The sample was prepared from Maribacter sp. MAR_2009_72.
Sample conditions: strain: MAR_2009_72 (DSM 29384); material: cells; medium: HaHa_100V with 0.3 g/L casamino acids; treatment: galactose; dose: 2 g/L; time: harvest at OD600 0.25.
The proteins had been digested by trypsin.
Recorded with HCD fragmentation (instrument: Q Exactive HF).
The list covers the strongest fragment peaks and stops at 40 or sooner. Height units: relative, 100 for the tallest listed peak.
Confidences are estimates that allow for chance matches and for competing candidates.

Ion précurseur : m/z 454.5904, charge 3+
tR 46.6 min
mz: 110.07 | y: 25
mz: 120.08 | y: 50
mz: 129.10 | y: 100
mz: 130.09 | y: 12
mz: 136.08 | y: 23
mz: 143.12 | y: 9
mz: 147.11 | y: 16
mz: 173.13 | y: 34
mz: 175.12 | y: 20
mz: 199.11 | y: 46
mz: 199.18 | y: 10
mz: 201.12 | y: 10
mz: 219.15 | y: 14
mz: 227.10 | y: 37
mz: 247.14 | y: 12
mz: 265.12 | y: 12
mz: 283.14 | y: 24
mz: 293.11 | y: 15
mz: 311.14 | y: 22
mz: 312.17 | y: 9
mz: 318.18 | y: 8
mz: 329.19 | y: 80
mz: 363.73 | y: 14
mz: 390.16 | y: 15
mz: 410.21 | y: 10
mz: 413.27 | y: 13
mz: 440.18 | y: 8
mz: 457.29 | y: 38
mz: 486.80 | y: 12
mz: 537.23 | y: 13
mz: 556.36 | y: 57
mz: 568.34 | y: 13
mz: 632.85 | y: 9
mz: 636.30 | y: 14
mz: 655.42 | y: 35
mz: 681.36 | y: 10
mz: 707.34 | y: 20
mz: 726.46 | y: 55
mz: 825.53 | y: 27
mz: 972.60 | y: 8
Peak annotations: 175.12 (y1) | 329.19 (y3) | 457.29 (y4) | 556.36 (y5) | 655.42 (y6) | 726.46 (y7) | 363.73 (y7 2+) | 825.53 (y8) | 413.27 (y8 2+) | 972.60 (y9) | 486.80 (y9 2+) | 568.34 (y10 2+) | 632.85 (y11 2+) | 227.10 (b2) | 390.16 (b3) | 537.23 (b4) | 636.30 (b5) | 707.34 (b6) | 199.11 (a2) | 219.15 (internal FV-CO) | 247.14 (internal FV) | 265.12 (internal EY-CO) | 283.14 (internal YF-CO) | 293.11 (internal EY) | 311.14 (internal YF) | 318.18 (internal FVA) | 410.21 (internal YFV) | 440.18 (internal EYF) | 120.08 (F immonium) | 136.08 (Y immonium)
Peptide call: PEYFVAVVKPGR
Certainty: 99%
Lower-ranked matches: -
Modified residues: none
Calculated mass: 1360.7503 Da
Error: -0.7 ppm
Intensity explained: 76%
Backbone bonds with an ion: 10 of 11
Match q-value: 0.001
Termini: one end was not made by the enzyme
Order not shown by the fragments: P10-G11